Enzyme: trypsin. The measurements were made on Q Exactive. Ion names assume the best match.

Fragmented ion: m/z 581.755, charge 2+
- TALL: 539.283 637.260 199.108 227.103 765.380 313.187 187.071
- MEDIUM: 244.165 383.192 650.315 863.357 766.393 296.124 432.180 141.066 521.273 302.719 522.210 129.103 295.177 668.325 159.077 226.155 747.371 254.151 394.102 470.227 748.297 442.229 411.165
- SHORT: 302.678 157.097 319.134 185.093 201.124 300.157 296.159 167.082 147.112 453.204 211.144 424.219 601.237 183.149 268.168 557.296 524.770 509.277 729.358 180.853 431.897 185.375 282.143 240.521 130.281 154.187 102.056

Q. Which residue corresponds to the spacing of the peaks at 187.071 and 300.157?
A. Observed difference: 113.086. Matching residue: leucine or isoleucine (L/I). Residue mass: 113.084.

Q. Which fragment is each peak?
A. y1 = 147.11; y2 = 244.17; y3 = 411.17; y5 = 637.26; y5²⁺ = 319.13; y7 = 863.36; y7²⁺ = 432.18; b2 = 187.07; b3 = 300.16; y1-H2O = 129.10; y2-H2O = 226.16; y3-H3PO4 = 313.19; y4-H3PO4 = 442.23; y5-H3PO4 = 539.28; y6-H3PO4 = 668.33; y6-H2O = 748.30; y7-H3PO4 = 765.38; y7-H3PO4²⁺ = 383.19; b3-H2O = 282.14; a2 = 159.08; int(LP-CO) = 183.15; int(PE-CO) = 199.11; int(LP) = 211.14; int(PE) = 227.10; int(PES(+79.97)) = 394.10; imm(E) = 102.06

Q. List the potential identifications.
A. ADLPEPES(+79.97)PK (very strong)

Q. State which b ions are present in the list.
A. b2 and b3.

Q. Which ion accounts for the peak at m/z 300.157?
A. m/z 300.157 is identified as b3, representing the first 3 residues (ADL), charge 1+.

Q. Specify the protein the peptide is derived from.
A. Ribonucleoside-diphosphate reductase large chain (rnr-1, Q9UW15), residues 851 to 860.